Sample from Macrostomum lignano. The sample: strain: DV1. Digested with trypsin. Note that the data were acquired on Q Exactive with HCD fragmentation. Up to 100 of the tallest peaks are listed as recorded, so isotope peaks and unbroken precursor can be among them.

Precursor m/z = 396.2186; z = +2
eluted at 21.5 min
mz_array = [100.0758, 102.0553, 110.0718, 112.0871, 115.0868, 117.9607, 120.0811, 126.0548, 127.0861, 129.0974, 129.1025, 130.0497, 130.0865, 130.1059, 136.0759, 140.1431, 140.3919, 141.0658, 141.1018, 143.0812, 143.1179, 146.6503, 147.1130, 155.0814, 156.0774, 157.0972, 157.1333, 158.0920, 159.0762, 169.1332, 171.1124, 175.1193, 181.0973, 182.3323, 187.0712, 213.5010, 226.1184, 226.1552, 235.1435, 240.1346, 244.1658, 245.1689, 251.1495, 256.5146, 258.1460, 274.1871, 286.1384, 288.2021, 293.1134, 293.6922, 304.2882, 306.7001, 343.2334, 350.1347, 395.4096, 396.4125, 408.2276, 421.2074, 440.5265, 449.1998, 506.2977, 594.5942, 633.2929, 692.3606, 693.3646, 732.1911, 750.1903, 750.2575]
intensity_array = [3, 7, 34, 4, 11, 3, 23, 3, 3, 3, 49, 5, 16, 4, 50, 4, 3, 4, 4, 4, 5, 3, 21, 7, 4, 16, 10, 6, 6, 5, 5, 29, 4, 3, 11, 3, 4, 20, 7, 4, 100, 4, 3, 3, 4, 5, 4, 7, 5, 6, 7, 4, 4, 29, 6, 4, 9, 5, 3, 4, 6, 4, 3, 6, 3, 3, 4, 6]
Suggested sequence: VGEYVPK [0.99]
Mods: none | Calculated monoisotopic mass: 790.4225 Da | Precursor error: +0.2 ppm | Matched intensity: 57% | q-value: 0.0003 | Precursor neutral mass: 790.423 Da | Order taken from the database: none
Annotation: [(102.0553, "E immonium"), (129.1025, "a2"), (130.0865, "y1-NH3"), (130.1059, "a2 isotope"), (136.0759, "Y immonium"), (147.1130, "y1"), (157.0972, "b2"), (159.0762, "int(GE-CO)"), (187.0712, "int(GE)"), (226.1552, "y2-H2O"), (244.1658, "y2"), (245.1689, "y2 isotope"), (258.1460, "a3"), (286.1384, "b3"), (293.1134, "int(EY)"), (343.2334, "y3"), (350.1347, "int(GEY)"), (421.2074, "a4"), (449.1998, "b4"), (506.2977, "y4"), (692.3606, "y6"), (693.3646, "y6 isotope")]